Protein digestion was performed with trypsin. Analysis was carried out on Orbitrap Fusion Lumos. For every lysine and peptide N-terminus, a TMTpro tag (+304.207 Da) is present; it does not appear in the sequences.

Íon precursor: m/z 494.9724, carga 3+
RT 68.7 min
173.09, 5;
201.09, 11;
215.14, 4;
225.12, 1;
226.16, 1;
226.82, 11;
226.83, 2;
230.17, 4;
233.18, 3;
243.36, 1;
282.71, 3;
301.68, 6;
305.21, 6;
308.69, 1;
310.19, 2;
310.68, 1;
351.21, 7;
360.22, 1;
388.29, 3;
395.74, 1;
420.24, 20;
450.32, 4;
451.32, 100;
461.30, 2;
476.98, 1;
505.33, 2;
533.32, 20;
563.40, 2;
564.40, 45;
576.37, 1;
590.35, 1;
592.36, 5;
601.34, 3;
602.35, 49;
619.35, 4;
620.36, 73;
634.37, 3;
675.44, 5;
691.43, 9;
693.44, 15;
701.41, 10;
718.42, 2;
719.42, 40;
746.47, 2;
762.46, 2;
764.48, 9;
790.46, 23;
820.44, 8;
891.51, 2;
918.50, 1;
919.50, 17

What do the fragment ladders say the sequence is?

The precursor appears at m/z 494.9724 with charge 3+; its neutral mass is 1481.895 Da.

y fragments, read from the C-terminus, starting with one water and one proton (19.018):
y1 451.32: +432.30 = K(+304.21)
y2 564.40: +113.08 = L/I
y3 693.44: +129.04 = E
y4 764.48: +71.04 = A
MH+ exceeds the last y ion by 718.42, corresponding to an unresolved gap

The b-ion series, read from the N-terminus, with a start of 1.007 (one proton):
b1 420.24: +419.23 = D with the terminal +304.21
b2 533.32: +113.08 = L/I
b3 620.36: +87.04 = S
b4 719.42: +99.06 = V
b5 790.46: +71.04 = A
b6 919.50: +129.04 = E
Subtract the last b ion from the whole peptide (MH+, less water): 545.39 = a gap that fits K(+304.21) + L/I (order open)

The peptide DLSVAELK is the match, with a theoretical mass of 1481.895 Da. The ladders do not distinguish L from I.

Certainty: 0.99
Peak identities:
y(1): 451.32
b(3): 620.36
b(3)-18: 602.35
y(2): 564.40
b(4): 719.42
b(5): 790.46
b(2): 533.32
b(1): 420.24
b(6): 919.50
y(3): 693.44
internal-AE: 201.09
b(4)-18: 701.41
y(4): 764.48
a(4): 691.43
intact tag: 305.21
a(3): 592.36
internal-AE-28: 173.09
y(3)-18: 675.44
y(2)^2: 282.71
a(6): 891.51
a(2): 505.33
y(4)-18: 746.47
a(5): 762.46
y(1)^2: 226.16